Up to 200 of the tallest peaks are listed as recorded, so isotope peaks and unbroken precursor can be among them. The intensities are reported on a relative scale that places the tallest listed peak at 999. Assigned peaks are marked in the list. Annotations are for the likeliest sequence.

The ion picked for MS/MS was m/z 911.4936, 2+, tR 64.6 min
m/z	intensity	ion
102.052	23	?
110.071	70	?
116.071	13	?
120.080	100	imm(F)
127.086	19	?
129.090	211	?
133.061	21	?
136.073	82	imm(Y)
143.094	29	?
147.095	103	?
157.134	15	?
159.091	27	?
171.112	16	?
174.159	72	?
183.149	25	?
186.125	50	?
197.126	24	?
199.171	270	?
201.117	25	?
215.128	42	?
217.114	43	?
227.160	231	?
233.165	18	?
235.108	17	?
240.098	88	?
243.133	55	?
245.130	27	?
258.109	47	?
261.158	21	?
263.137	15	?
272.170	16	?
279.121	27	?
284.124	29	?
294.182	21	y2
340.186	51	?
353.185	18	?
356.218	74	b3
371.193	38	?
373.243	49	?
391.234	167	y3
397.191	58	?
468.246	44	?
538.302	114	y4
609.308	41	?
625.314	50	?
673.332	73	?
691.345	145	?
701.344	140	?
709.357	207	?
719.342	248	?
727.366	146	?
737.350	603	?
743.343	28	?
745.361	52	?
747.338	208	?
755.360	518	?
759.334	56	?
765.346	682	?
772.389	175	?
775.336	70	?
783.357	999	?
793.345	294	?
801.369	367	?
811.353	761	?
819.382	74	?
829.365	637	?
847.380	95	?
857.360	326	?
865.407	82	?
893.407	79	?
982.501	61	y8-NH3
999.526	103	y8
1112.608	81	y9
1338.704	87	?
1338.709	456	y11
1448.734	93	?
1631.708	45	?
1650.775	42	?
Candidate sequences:
#1 LLEQPEIQVAYFPFK 0.90
Modified residues: none
Intensity explained: 12%
Bonds covered: 7 of 14
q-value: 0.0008
Termini: one end was not made by the enzyme
Order not shown by the fragments: L1-E3, P5-E6, Q8-Y11, F14-K15

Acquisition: Cleavage enzyme: trypsin.